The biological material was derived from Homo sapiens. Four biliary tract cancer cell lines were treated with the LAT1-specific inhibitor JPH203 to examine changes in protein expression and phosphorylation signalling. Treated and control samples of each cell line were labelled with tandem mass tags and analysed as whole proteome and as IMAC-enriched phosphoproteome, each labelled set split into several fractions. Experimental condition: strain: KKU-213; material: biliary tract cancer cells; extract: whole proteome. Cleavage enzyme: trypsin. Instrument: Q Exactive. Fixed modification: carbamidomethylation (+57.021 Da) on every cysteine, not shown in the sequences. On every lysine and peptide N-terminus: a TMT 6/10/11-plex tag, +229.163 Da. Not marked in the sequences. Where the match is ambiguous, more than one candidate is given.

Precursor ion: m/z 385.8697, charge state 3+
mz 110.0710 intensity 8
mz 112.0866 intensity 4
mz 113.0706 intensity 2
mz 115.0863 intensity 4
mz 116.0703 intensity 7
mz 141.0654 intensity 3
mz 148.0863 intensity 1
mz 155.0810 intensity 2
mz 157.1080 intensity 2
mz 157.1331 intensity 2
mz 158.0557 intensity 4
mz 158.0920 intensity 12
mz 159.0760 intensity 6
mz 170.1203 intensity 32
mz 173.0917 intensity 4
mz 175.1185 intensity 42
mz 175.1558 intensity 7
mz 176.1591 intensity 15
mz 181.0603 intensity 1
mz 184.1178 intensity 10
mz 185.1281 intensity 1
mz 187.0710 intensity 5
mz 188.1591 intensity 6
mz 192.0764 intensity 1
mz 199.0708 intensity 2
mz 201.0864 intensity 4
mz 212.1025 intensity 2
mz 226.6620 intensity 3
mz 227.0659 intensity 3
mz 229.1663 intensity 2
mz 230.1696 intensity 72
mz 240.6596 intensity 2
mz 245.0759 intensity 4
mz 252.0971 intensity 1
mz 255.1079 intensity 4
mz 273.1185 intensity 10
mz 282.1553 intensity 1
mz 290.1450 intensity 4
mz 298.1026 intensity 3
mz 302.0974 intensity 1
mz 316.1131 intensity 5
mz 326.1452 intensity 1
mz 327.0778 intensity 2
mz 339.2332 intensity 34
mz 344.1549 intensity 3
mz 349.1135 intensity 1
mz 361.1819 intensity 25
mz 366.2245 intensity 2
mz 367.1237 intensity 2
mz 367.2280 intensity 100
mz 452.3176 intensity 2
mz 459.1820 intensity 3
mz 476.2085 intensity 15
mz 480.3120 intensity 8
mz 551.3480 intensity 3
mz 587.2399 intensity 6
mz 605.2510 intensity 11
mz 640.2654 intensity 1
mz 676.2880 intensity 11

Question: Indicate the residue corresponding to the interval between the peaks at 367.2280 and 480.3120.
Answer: The peaks are 113.0840 apart, matching leucine or isoleucine (L/I) with residue mass 113.0841.

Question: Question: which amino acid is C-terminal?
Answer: Arginine (R)

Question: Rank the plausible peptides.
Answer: HIAEDADR (confidence 99%)

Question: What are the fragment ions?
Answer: 175.1185 y1, 290.1450 y2, 361.1819 y3, 476.2085 y4, 605.2510 y5, 676.2880 y6, 367.2280 b1, 184.1178 b1++, 480.3120 b2, 240.6596 b2++, 551.3480 b3, 157.1080 y1-H2O, 158.0920 y1-NH3, 273.1185 y2-NH3, 344.1549 y3-NH3, 459.1820 y4-NH3, 587.2399 y5-H2O, 339.2332 a1, 452.3176 a2, 157.1331 internal IA-CO, 159.0760 internal DA-CO, 173.0917 internal AE-CO, 185.1281 internal IA, 187.0710 internal DA, 201.0864 internal AE, 227.0659 internal ED-H2O, 245.0759 internal ED, 298.1026 internal AED-H2O, 302.0974 internal DAD, 316.1131 internal AED, 110.0710 H immonium, 112.0866 R-NH3 immonium, 230.1696 whole tag

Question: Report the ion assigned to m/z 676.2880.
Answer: m/z 676.2880 is identified as y6, representing the last 6 residues (AEDADR), charge 1+.